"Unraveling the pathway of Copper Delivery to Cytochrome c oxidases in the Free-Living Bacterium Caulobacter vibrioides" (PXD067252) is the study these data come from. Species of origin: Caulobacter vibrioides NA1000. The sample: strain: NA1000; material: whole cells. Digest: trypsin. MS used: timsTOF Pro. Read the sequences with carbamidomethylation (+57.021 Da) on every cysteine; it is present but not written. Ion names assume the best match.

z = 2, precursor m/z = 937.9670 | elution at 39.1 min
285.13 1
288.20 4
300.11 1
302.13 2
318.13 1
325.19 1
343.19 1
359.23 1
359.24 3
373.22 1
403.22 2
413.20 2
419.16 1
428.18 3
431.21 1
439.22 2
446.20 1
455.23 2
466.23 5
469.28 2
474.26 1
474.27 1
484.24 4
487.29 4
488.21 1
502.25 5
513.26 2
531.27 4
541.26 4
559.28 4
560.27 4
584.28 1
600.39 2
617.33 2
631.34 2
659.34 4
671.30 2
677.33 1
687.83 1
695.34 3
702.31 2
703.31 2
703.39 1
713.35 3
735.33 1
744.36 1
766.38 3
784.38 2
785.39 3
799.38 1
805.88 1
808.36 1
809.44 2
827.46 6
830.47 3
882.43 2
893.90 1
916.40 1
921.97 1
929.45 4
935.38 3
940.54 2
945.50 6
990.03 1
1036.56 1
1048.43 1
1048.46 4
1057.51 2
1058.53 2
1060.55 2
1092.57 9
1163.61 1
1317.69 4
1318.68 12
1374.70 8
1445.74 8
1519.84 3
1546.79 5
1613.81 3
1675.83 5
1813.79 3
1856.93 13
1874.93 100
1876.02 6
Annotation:
p 1874.93
y7 827.46
p-NH3++ 929.45
b8 1048.46
b7 935.38
y13 1613.81
y8 940.54
y5 631.34
y7-H2O 809.44
b13++ 808.36
b12-H2O++ 735.33
Possible peptides:
1) FNEMEFHLPVENQLK (probable, 90%)
Mods: none; Chemical formula: C85H127N21O25S; Precursor error: +8.6 ppm; Explained intensity: 38%; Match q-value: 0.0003; Protein match: FAD-linked oxidoreductase (CCNA_01277, A0A0H3C651); Protein positions: 335-349; Taxon: Caulobacter vibrioides; Precursor neutral mass: 1873.919 Da
Further peaks fit a co-eluting peptide: LSETAGPGAFDTEIQALR/2 at m/z 938.47, with y2 288.20, y3 359.24, b5 502.25, b6 559.28, y5 600.39, b8 713.35, b9 784.38, y7 830.47, y8 945.50, y9 1092.57, y10 1163.61, y13 1374.70, y14 1445.74, y15 1546.79, y16 1675.83